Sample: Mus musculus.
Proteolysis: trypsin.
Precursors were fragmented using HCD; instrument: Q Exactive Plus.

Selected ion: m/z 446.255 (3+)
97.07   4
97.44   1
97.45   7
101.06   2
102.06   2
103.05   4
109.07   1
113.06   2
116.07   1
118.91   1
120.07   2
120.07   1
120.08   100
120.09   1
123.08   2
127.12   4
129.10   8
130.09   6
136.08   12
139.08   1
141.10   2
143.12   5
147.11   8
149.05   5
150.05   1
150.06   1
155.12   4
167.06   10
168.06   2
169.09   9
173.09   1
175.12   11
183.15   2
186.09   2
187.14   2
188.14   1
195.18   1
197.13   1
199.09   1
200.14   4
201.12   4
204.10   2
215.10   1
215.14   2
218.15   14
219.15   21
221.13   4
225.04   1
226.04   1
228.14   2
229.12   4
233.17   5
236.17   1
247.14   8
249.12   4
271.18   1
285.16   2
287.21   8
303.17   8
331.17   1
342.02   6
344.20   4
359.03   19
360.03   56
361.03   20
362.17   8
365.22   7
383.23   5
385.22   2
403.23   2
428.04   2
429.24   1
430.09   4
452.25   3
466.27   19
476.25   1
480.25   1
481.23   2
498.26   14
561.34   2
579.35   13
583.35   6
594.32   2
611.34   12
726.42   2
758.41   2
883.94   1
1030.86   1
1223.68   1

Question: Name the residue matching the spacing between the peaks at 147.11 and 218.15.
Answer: gap=71.04; residue=alanine (A); residue mass=71.04

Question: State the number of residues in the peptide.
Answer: Residues: 11.

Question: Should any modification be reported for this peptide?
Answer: Modified: yes (an acetaldehyde adduct on the N-terminus).

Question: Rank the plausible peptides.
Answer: [Delta:H(2)C(2)]-KVEDLFLTFAK (probable, 90%)

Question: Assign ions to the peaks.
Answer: 147.11 = y1 | 218.15 = y2 | 365.22 = y3 | 466.27 = y4 | 579.35 = y5 | 726.42 = y6 | 155.12 = b1 | 383.23 = b3 | 498.26 = b4 | 611.34 = b5 | 758.41 = b6 | 129.10 = y1-H2O | 130.09 = y1-NH3 | 200.14 = y2-H2O | 201.12 = y2-NH3 | 561.34 = y5-H2O | 236.17 = b2-H2O | 480.25 = b4-H2O | 481.23 = b4-NH3 | 127.12 = a1 | 583.35 = a5 | 187.14 = internal LT-CO | 197.13 = internal LT-H2O | 215.14 = internal LT | 221.13 = internal TF-CO | 229.12 = internal VE | 249.12 = internal TF | 102.06 = imm. E | 120.08 = imm. F

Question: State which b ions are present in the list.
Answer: b1, b3, b4, b5 and b6.

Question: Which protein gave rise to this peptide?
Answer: Spectrin alpha chain, non-erythrocytic 1 (Sptan1, P16546), residues 2088 to 2098.

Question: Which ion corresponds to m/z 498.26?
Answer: m/z 498.26 represents b4, namely the first 4 residues (KVED), charge 1+.

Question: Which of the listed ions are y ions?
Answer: y1, y2, y3, y4, y5 and y6.